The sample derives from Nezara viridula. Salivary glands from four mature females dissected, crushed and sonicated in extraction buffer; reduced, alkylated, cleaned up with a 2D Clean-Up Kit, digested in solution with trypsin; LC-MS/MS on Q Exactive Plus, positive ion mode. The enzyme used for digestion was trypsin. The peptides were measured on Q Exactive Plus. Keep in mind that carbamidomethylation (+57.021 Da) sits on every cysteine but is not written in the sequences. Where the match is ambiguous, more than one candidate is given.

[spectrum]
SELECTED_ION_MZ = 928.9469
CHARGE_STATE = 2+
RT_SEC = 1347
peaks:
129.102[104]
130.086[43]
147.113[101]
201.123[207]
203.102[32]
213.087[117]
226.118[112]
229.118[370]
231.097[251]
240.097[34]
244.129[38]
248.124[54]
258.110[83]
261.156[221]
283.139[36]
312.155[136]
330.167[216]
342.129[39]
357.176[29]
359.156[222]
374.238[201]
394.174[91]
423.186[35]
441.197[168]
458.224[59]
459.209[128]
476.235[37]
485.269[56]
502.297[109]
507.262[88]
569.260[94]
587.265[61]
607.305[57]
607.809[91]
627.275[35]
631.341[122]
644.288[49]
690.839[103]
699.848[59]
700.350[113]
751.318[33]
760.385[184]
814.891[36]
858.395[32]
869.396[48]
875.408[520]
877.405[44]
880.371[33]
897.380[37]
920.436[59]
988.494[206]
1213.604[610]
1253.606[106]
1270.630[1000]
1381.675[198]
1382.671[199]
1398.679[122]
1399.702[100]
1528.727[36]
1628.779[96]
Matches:
* VETEQGPQIDEEQLNK (confidence 99%)
PTMs: none | Formula: C77H125N21O32 | Precursor mass error: -0.4 ppm | Backbone bonds with an ion: 13 of 15 | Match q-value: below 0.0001 | From protein: Aldehyde dehydrogenase domain-containing protein (NEZAVI_LOCUS14082, A0A9P0HQM2) | Protein positions: 796-811 | Species: Nezara viridula
Labelled peaks:
1270.630 → y11
1213.604 → y10
875.408 → y7
229.118 → b2
231.097 → int(ET)
359.156 → int(TEQ)
261.156 → y2
330.167 → b3
201.123 → a2
988.494 → y8
374.238 → y3
1382.671 → y12-NH3 isotope
1381.675 → y12-NH3
760.385 → y6
441.197 → b4-H2O
312.155 → b3-H2O
459.209 → b4
631.341 → y5
1398.679 → y12
213.087 → int(ET-H2O)
226.118 → int(PQ)
502.297 → y4
1253.606 → y11-NH3
129.102 → y1-H2O
690.839 → y12-H2O 2+
147.113 → y1
1628.779 → y14
569.260 → b5-H2O
258.110 → int(EQ)
587.265 → b5
920.436 → prec-NH3 2+
699.848 → y12 2+
607.305 → y10 2+
485.269 → y4-NH3
644.288 → b6
869.396 → b8
130.086 → y1-NH3
244.129 → y2-NH3
283.139 → int(QGP)
814.891 → y14 2+
240.097 → int(EQ-H2O)
203.102 → int(ET-CO)
858.395 → y7-NH3
357.176 → int(QID)